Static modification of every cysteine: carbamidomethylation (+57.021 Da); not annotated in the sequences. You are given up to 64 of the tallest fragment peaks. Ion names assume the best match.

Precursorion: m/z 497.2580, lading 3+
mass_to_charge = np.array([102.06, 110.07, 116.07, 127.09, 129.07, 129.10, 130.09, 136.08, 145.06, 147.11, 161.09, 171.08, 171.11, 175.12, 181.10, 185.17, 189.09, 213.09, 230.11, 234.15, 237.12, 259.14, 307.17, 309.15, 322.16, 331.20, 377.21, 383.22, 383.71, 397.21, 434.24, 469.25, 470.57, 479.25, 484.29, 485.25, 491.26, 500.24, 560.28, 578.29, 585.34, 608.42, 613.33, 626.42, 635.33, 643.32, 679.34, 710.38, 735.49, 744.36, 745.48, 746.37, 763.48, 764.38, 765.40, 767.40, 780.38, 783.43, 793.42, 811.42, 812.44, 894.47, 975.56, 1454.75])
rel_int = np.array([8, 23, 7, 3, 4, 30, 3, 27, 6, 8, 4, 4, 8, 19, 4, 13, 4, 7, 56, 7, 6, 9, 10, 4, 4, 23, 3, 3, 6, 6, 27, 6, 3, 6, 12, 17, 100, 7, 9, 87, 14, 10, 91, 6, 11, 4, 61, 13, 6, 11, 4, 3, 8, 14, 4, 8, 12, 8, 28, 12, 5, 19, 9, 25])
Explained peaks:
  175.12 y1 +R
  377.21 y3 +TT
  434.24 y4 +G
  491.26 y5 +G
  578.29 y6 +S
  679.34 y7 +T
  780.38 y8 +T
  484.29 b4
  613.33 b5 +E
  307.17 b5 2+
  710.38 b6 +P
  811.42 b7 +T
  259.14 y2-NH3
  237.12 y5-H2O 2+
  560.28 y6-H2O
  793.42 b7-H2O
  397.21 b7-H2O 2+
  894.47 b8-H2O
  185.17 a2
  585.34 a5
  783.43 a7
  145.06 SG internal
  161.09 TS-CO internal
  171.08 TS-H2O internal
  189.09 TS internal
  500.24 VRDE internal
  102.06 imm E
Peptide candidates:
* IVRDEPTTSGGTTR (prob. 99%)
Modified residues: none; Precursor error: -0.7 ppm; Share of listed intensity explained: 60%; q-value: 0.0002; Species: Trypanosoma brucei; Neutral mass: 1488.752 Da; Stretches of unproven order: I1-D4

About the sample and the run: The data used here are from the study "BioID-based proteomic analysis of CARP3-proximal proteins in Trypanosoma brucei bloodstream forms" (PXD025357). The sample originates from Trypanosoma brucei. Cleaved with trypsin. Tandem mass spectra were obtained on Q Exactive. The software merged each recognised isotope cluster into one peak at charge 1.